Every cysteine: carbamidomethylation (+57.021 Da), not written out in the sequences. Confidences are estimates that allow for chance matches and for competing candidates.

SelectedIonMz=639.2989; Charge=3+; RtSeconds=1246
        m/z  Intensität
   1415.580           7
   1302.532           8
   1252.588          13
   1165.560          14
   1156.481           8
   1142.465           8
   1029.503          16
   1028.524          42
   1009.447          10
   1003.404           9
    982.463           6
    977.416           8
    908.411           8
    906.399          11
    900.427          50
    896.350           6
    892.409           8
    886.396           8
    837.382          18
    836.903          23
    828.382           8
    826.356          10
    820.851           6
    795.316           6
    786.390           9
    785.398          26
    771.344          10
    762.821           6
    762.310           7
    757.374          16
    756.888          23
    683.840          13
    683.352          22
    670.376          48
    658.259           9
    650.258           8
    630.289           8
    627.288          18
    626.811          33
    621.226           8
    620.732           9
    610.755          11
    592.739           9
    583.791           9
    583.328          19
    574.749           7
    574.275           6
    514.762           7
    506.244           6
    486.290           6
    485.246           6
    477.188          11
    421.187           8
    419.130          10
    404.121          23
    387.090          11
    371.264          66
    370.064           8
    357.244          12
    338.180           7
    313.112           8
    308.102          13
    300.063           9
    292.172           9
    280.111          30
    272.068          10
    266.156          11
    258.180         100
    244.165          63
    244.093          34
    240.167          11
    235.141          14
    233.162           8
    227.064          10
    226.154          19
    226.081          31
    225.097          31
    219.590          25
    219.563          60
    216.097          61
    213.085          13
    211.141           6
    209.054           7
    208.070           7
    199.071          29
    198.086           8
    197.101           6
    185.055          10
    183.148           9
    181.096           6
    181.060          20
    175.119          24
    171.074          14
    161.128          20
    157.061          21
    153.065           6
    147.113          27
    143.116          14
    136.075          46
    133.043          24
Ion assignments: no ion series assigned
Rank 1: unidentified
Neutral mass: 1914.875 Da

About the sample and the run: Sample organism: Plasmodium falciparum 3D7. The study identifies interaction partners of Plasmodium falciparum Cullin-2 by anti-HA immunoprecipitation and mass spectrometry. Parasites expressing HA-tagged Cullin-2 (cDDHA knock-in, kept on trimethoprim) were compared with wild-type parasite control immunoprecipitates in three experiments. Peptides were produced with trypsin as the protease. Fragmentation was carried out by HCD, with Q Exactive HF as the instrument.